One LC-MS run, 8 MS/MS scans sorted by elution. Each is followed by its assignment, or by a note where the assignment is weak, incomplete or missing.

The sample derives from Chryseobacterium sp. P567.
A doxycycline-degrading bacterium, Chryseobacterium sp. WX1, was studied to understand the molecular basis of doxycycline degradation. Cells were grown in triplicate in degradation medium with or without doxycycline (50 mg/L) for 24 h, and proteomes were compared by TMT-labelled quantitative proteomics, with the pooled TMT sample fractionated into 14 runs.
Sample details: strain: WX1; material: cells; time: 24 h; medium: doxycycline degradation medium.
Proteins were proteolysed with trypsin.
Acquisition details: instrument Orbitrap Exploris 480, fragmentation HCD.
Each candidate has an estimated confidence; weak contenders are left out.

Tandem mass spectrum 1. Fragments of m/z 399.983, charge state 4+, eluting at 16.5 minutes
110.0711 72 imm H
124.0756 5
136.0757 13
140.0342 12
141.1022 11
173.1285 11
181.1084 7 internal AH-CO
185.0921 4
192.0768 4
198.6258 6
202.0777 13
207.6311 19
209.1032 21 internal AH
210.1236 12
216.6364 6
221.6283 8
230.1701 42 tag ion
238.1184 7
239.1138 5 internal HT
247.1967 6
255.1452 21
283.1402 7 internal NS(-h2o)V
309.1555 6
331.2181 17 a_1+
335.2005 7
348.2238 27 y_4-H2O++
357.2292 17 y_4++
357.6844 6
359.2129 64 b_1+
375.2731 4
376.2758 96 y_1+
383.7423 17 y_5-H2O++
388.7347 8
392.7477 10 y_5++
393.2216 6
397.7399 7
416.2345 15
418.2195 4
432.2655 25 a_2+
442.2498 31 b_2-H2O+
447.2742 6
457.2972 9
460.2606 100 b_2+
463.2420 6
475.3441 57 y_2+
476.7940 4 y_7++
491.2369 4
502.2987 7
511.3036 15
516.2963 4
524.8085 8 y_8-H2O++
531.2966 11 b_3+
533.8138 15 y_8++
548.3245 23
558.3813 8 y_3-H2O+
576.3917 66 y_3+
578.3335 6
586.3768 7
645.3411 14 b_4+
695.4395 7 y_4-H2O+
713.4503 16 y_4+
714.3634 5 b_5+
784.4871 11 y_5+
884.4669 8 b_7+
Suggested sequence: (tmt)-ETANS(-h2o)VAHTVK(tmt) [0.90]
PTMs: a TMT 6/10/11-plex tag on the N-terminus, dehydration on S5 and a TMT 6/10/11-plex tag on K11
Molecular formula: C64[13C]8H119N17[15N]2O21
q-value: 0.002
Protein: YtxH domain-containing protein (EU348_22025, A0A411DTI9)
Order taken from the database: none

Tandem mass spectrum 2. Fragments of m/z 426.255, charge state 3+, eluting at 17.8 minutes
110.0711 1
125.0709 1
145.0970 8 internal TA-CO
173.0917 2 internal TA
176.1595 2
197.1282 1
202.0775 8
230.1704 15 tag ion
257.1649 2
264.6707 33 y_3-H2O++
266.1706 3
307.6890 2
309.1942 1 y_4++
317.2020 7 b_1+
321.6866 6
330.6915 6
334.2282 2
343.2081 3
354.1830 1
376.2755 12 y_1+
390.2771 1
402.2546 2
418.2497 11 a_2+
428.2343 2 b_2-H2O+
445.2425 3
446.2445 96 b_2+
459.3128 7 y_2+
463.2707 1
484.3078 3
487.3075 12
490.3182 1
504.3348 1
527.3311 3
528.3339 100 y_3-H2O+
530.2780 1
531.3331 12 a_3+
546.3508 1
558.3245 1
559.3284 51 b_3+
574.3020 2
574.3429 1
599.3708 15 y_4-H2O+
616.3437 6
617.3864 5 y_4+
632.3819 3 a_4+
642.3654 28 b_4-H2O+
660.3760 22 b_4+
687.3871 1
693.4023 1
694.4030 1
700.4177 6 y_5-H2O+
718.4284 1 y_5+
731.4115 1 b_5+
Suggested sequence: (tmt)-SEITAST(-h2o)K(tmt) [0.85] / (tmt)-SEITAS(-h2o)TK(tmt) [0.05]
PTMs: a TMT 6/10/11-plex tag on the N-terminus, dehydration on T7 and a TMT 6/10/11-plex tag on K8
Molecular formula: C50[13C]8H99N11[15N]2O18
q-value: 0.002
Order taken from the database: none

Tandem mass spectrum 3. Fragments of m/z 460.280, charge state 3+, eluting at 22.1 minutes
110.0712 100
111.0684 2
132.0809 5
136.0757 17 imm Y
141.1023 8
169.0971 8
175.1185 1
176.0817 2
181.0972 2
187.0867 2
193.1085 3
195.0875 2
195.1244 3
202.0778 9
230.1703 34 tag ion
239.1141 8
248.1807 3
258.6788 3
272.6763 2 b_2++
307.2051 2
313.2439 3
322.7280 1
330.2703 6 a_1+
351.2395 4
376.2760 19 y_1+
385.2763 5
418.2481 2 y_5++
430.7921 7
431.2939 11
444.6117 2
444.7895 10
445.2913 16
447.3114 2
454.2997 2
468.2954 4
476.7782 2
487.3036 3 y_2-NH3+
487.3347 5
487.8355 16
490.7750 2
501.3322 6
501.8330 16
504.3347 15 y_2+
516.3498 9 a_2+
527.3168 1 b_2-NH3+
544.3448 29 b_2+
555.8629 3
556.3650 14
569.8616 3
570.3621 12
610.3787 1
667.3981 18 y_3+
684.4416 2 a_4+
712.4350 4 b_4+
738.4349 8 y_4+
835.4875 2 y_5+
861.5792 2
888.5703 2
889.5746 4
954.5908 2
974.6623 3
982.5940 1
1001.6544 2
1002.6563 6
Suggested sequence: K(tmt)WPAYQK(tmt) [0.70] / (tmt)-KWPAYQK(tmt) [0.10]

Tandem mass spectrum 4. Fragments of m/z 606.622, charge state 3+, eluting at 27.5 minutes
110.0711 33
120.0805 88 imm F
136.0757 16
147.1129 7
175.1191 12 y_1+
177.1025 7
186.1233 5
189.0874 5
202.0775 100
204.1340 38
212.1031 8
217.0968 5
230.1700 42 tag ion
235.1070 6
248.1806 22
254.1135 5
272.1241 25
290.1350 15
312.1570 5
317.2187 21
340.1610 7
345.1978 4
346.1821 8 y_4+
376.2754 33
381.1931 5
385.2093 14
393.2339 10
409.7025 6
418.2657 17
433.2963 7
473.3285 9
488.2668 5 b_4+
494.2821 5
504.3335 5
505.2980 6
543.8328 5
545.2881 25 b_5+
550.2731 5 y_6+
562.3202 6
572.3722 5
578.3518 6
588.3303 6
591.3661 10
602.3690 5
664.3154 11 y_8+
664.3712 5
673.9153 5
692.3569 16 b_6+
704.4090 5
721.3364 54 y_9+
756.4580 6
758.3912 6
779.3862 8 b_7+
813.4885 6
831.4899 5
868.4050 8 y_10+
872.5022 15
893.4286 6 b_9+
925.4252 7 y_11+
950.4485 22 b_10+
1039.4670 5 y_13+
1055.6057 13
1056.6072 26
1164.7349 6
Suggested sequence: (tmt)-GGGSGFSGGGFGGGGFGGGR [0.99]
PTMs: a TMT 6/10/11-plex tag on the N-terminus
Molecular formula: C75[13C]4H113N24[15N]O25
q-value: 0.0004
Protein: Keratin, type II cytoskeletal 2 epidermal (KRT2, P35908)
Order taken from the database: G1-S4, G15-F16

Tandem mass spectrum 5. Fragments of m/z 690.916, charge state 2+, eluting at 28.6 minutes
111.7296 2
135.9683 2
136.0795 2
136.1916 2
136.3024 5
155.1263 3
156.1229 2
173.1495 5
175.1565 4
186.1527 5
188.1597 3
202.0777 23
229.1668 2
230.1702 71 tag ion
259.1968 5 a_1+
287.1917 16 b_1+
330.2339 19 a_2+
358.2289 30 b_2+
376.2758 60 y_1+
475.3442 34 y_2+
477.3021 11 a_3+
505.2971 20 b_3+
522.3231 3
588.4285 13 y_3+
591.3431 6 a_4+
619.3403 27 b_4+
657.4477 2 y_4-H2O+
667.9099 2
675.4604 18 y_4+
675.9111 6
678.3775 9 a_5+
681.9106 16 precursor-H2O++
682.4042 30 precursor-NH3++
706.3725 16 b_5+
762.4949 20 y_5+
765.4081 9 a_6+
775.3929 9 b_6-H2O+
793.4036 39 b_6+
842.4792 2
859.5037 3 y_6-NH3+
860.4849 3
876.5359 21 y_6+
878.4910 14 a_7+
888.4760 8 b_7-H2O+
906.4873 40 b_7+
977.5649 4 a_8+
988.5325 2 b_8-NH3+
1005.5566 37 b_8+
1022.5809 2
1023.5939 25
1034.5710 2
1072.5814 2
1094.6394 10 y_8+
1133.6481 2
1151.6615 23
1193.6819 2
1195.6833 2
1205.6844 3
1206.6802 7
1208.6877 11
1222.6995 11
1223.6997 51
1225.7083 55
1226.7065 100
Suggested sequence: (tmt)-GAFNSSIVK(tmt) [0.99]
PTMs: a TMT 6/10/11-plex tag on the N-terminus and a TMT 6/10/11-plex tag on K9
Molecular formula: C57[13C]8H107N13[15N]2O17
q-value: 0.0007
Order taken from the database: none

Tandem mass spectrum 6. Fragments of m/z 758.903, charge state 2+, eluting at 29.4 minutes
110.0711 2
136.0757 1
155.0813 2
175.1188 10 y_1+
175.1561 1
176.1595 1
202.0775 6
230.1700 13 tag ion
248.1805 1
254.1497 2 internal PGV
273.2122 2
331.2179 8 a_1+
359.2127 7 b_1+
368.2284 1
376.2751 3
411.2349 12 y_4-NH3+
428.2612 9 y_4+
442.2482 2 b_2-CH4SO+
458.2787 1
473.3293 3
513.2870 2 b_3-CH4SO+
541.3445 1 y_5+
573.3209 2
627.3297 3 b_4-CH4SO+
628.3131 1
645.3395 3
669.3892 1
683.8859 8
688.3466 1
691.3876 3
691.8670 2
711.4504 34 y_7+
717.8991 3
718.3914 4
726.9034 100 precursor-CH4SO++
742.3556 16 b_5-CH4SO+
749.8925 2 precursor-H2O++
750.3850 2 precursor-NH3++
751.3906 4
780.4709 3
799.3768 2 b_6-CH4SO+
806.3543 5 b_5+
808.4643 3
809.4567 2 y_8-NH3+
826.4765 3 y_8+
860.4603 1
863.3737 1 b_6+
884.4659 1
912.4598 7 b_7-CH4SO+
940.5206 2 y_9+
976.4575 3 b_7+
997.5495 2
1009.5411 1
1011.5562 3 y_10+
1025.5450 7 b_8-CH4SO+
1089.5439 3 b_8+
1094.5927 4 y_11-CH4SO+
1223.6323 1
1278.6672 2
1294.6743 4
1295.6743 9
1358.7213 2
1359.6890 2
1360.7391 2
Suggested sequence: (tmt)-EM(ox)ANN(deam)GLIPGVR [0.99]
PTMs: a TMT 6/10/11-plex tag on the N-terminus, oxidation on M2 and deamidation on N5
Molecular formula: C61[13C]4H110N17[15N]O21S
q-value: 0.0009
Protein: Small ribosomal subunit protein uS14 (rpsN, A0A0N0IVA5)
Order taken from the database: P9-V11

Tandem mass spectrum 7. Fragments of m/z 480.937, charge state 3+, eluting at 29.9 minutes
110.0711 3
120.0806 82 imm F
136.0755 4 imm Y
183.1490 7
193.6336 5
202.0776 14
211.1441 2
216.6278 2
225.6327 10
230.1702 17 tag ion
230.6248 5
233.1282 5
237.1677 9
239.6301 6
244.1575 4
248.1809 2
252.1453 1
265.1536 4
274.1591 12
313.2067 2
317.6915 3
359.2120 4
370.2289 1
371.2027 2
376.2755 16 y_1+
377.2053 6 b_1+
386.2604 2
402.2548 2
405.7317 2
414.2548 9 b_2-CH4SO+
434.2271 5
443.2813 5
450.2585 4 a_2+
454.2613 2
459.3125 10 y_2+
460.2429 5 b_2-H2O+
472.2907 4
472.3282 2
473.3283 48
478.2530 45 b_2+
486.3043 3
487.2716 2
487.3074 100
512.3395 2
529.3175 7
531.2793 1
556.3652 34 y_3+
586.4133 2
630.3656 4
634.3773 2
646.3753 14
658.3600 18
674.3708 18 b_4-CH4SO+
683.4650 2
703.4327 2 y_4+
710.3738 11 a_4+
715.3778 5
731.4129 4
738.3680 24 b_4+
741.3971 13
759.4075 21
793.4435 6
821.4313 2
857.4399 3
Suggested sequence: (tmt)-M(ox)TPYFPT(-h2o)K(tmt) [0.90]
PTMs: a TMT 6/10/11-plex tag on the N-terminus, oxidation on M1, dehydration on T7 and a TMT 6/10/11-plex tag on K8
Molecular formula: C63[13C]8H107N11[15N]2O16S
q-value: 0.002
Order taken from the database: P3-Y4

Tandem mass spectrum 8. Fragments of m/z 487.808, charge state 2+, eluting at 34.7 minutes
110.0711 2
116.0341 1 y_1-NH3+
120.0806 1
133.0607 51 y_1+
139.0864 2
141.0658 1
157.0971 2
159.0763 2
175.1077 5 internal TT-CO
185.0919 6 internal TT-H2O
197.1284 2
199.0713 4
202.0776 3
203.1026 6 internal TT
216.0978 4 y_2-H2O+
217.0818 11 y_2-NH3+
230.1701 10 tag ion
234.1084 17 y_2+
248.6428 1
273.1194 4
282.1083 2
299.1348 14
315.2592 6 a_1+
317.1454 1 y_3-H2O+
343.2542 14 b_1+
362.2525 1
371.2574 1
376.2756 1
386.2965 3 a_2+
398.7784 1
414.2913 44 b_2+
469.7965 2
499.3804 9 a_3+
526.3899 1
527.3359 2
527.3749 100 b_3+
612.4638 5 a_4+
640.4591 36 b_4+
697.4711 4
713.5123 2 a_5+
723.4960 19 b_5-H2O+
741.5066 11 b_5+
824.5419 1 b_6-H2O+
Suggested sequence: (tmt)-IALITTN [0.99]
PTMs: a TMT 6/10/11-plex tag on the N-terminus
Molecular formula: C41[13C]4H80N9[15N]O13
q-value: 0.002
Order taken from the database: none